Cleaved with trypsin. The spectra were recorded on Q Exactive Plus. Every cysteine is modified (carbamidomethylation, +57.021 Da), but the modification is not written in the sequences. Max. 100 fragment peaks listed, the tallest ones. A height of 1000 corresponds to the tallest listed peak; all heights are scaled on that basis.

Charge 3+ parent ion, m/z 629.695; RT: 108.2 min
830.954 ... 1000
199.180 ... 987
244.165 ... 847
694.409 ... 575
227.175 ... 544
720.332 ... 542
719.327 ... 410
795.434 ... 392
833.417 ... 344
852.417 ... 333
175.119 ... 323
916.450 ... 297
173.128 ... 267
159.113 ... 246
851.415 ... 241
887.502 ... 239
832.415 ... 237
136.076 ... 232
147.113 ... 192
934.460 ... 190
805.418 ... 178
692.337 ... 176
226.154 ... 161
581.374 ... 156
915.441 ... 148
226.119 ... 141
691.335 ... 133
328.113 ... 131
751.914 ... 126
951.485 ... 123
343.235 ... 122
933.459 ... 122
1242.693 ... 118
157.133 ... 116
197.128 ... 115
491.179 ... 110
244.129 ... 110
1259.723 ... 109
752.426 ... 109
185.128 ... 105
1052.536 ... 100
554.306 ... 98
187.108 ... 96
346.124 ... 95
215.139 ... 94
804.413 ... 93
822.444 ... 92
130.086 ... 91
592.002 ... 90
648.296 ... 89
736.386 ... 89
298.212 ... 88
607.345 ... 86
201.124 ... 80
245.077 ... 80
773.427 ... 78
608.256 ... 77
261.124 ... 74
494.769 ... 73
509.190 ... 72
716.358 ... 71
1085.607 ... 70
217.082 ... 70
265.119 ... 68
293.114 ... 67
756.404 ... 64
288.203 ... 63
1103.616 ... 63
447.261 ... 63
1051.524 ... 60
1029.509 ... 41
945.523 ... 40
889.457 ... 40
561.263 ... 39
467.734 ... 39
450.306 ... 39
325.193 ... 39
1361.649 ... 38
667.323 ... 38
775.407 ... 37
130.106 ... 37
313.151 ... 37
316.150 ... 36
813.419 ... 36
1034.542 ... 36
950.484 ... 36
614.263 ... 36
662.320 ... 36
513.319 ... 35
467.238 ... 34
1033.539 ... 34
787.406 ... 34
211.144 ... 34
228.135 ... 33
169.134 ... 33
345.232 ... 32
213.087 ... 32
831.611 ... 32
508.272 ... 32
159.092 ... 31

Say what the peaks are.
136.076: immonium Y | 175.119: y1 | 199.180: a2 | 227.175: b2 | 298.212: b3 | 554.306: y14+++ | 592.002: y15+++ | 694.409: y11++ | 751.914: y12++ | 756.404: y6-NH3 | 773.427: y6 | 795.434: y13++ | 822.444: y14-NH3++ | 830.954: y14++ | 887.502: y15++ | 1242.693: y10-NH3 | 1259.723: y10

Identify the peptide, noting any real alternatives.
ILASDKPYILAEELRR - 99%